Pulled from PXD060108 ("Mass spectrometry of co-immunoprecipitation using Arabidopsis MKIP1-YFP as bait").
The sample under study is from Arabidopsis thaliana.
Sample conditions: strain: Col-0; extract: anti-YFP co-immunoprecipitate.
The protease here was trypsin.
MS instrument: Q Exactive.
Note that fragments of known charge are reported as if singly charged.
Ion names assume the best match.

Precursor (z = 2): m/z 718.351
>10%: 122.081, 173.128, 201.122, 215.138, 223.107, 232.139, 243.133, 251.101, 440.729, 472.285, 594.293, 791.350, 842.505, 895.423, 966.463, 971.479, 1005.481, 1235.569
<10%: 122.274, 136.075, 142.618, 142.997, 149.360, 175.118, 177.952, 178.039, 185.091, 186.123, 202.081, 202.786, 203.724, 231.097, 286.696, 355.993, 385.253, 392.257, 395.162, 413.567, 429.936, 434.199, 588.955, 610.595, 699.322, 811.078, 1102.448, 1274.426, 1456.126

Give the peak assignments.
175.12  y1 +R
232.14  y2 +G
434.20  y4 +SD
791.35  y7 +DEI
1005.48  y9 +TI
1235.57  y11 +TE
201.12  b2 +TV
173.13  a2
215.14  internal TI
231.10  internal TE
243.13  internal EI

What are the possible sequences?
TVTETIDEISDGR (prob. 0.99)